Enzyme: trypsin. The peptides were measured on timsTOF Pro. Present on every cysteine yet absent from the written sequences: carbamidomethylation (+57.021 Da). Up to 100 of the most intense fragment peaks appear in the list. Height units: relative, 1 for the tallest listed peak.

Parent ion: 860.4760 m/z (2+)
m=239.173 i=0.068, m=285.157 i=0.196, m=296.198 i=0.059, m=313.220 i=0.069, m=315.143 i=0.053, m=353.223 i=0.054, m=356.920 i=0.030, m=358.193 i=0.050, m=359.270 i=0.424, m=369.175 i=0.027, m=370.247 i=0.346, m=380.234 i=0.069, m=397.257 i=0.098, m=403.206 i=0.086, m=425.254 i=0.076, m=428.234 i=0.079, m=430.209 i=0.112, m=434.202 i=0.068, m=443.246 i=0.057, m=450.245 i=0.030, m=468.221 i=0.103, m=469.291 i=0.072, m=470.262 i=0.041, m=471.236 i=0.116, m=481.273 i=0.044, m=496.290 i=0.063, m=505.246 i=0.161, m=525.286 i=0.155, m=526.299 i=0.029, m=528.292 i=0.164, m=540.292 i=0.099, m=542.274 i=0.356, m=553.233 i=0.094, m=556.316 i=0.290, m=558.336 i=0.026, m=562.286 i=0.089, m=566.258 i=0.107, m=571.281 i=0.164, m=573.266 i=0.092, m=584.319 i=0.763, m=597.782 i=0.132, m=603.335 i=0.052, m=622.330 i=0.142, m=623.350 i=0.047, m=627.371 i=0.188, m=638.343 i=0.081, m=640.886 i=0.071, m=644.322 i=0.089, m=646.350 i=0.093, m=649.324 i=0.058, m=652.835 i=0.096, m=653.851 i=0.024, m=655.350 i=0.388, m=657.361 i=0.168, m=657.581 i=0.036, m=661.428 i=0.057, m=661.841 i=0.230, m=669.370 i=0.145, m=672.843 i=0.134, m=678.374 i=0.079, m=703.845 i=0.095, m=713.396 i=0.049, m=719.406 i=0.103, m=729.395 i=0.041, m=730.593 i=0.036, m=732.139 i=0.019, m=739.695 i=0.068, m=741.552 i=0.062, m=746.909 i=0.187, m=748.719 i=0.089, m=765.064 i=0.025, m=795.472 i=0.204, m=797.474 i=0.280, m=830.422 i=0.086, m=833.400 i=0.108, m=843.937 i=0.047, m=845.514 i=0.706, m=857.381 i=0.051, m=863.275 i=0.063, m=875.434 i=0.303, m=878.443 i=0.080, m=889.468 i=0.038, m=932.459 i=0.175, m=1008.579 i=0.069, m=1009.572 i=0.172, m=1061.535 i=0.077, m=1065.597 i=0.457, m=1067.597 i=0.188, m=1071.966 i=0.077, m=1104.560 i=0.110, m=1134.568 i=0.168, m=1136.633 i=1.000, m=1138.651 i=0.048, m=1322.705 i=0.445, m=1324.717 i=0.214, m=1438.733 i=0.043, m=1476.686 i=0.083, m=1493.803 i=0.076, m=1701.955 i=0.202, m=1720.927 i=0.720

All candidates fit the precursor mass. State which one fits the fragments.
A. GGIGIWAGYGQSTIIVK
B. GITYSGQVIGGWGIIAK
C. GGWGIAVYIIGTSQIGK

GGIGIWAGYGQSTIIVK, labeled A.

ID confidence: near certain
Fragment matches: 285.157 -> b4; 315.143 -> int. WAG; 359.270 -> y3; 380.234 -> b5-H2O; 584.319 -> b6; 655.350 -> b7; 746.909 -> y14++; 845.514 -> y8; 875.434 -> b9; 932.459 -> b10; 1008.579 -> y9; 1065.597 -> y10; 1136.633 -> y11; 1322.705 -> y12